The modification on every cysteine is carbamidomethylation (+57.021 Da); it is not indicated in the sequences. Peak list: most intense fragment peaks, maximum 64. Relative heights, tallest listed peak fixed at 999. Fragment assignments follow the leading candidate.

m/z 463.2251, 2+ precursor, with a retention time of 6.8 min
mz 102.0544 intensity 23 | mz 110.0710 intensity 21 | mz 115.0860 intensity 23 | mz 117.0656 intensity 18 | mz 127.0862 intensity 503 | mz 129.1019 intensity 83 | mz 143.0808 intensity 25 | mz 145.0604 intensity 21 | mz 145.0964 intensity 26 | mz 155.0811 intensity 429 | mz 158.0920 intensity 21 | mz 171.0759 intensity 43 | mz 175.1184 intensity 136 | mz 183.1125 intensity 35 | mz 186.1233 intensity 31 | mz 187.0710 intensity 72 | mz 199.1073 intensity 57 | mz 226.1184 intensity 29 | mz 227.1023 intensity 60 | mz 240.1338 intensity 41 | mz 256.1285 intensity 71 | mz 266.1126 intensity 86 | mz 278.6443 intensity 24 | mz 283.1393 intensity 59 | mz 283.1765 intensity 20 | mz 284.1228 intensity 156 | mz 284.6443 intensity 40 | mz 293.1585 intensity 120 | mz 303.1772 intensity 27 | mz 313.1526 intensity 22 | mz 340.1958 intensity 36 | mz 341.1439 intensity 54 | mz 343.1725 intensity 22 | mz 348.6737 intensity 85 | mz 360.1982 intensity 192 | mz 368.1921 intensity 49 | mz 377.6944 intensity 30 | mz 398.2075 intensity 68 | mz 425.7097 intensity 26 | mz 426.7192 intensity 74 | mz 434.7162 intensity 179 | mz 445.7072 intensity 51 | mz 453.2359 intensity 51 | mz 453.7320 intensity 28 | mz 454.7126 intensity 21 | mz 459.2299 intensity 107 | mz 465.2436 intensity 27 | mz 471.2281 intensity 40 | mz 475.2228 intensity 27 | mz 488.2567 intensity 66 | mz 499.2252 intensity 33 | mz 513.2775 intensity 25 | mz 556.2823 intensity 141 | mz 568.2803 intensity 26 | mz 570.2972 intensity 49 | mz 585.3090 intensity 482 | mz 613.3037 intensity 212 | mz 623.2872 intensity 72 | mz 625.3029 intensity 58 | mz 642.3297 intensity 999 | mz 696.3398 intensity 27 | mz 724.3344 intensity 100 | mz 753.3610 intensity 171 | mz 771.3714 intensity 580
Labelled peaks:
y1 175.12
y2 303.18
y3 360.20
y4 488.26
y5 585.31
y5(2+) 293.16
y6 642.33
y7 771.37
y8(2+) 434.72
b2 155.08
b3 284.12
b4 341.14
y1-NH3 158.09
y3-NH3 343.17
y4-NH3 471.23
y5-NH3 568.28
y5-NH3(2+) 284.64
y6-NH3 625.30
y6-NH3(2+) 313.15
y7-H2O 753.36
y8-H2O(2+) 425.71
b3-H2O 266.11
a2 127.09
a3 256.13
prec-NH3(2+) 454.71
internal-EG 187.07
internal-PE-CO 199.11
internal-PQ 226.12
internal-PE 227.10
internal-GPQ 283.14
E immonium 102.05
Hits:
- GPEGPQGQR | almost certain, 99%
PTMs: none | Formula: C37H60N14O14 | Theoretical neutral mass: 924.4413 Da | Mass error: -6.1 ppm | Matched intensity: 74% | Neutral mass: 924.436 Da | Order taken from the database: none

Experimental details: Origin (species): Homo sapiens. The study characterizes the extracellular matrix (ECM) composition of proliferative and dormant head and neck squamous cell carcinoma (HEp-3) xenografts to identify ECM niche components that instruct tumor cell dormancy. The described design also includes dormant D-HEp3 tumors with control versus DDR1 knockdown (4 tumors each). Conditions of this sample: strain: HEp-3; material: xenograft tumor tissue; health: head and neck squamous cell carcinoma; extract: ECM-enriched insoluble fraction (decellularized). The peptides result from digestion with trypsin. Data were collected on LTQ Orbitrap Velos.